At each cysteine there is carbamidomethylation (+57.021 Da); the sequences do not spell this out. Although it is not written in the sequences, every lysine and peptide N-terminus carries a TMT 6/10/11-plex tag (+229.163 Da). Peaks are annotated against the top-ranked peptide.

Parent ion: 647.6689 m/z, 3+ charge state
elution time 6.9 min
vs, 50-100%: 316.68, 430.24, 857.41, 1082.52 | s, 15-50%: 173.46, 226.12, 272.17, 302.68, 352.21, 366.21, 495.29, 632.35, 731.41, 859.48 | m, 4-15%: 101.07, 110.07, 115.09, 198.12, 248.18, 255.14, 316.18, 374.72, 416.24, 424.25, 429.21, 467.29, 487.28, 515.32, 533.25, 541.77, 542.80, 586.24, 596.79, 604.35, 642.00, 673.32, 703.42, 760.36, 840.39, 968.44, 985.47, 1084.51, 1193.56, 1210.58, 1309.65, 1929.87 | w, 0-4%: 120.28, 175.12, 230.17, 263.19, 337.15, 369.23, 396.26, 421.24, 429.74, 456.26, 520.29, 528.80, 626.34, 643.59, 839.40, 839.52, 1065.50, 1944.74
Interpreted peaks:
101.07 → imm Q
110.07 → imm H
175.12 → y1
198.12 → int(QP-CO)
226.12 → int(QP)
230.17 → cleaved tag
255.14 → y2-NH3
272.17 → y2
316.68 → b4²⁺
366.21 → b5²⁺
396.26 → a2
421.24 → b6-H2O²⁺
424.25 → b2
429.21 → y8²⁺
430.24 → b6²⁺
467.29 → a3
495.29 → b3
533.25 → y10-NH3²⁺
541.77 → y10²⁺
542.80 → b8²⁺
586.24 → int(PSGSQE)
596.79 → y11-H2O²⁺
604.35 → a4
632.35 → b4
642.00 → precursor-NH3³⁺
673.32 → y6
703.42 → a5
731.41 → b5
760.36 → y7
839.40 → y8-H2O
840.39 → y8-NH3
857.41 → y8
968.44 → y9-NH3
985.47 → y9
1065.50 → y10-NH3
1082.52 → y10
1193.56 → y11-NH3
1210.58 → y11
1309.65 → y12
Hits:
1. GHAHVQPQPSGSQEPR | 99%
Mods: only the fixed ones
Formula: C79[13C]4H130N27[15N]O26
Monoisotopic mass: 1939.9816 Da
Intensity explained: 73%
Bonds covered: 11 of 15
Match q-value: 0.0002
Protein match: Hydrocephalus-inducing protein homolog (HYDIN, Q4G0P3)
Location: 965-980
Taxon: Homo sapiens
Neutral mass: 1939.985 Da

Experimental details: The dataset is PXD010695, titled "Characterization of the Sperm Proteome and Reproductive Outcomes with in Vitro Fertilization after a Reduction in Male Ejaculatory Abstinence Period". Material from Homo sapiens was analysed. Enzymatic digestion was performed using trypsin. Instrument and fragmentation method: Orbitrap Fusion, HCD.